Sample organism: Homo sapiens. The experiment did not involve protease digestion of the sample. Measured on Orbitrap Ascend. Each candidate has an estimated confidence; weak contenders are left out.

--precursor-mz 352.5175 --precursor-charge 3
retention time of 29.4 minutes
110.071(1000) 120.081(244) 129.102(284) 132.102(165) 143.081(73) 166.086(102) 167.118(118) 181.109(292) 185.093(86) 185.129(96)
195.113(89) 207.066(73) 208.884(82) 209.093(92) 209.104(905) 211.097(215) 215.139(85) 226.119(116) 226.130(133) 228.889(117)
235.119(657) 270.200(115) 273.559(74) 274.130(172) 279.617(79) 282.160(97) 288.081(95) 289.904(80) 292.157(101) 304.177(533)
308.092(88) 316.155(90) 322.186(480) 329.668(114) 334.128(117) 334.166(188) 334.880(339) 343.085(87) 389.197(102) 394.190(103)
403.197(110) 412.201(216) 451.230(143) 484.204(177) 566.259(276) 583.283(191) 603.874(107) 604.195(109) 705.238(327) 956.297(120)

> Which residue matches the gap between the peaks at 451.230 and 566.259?
A gap of 115.029 fits aspartate (D), residue mass 115.027.

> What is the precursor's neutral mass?
Applying (m/z − 1.00728) × 3 yields 1054.531 Da.

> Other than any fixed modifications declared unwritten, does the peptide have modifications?
No modification to report.

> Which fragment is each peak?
{"110.071": "Imm-H", "132.102": "y1", "181.109": "a2", "185.129": "internal AI", "209.104": "b2", "215.139": "y2-H2O", "226.119": "b4++", "304.177": "b3-H2O", "322.186": "b3", "403.197": "b7-H2O++", "412.201": "b7++", "451.230": "b4", "566.259": "b5"}

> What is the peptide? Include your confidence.
HAIEDKETI
Probability: 0.99
Lower-ranked matches: -

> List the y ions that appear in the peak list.
y1.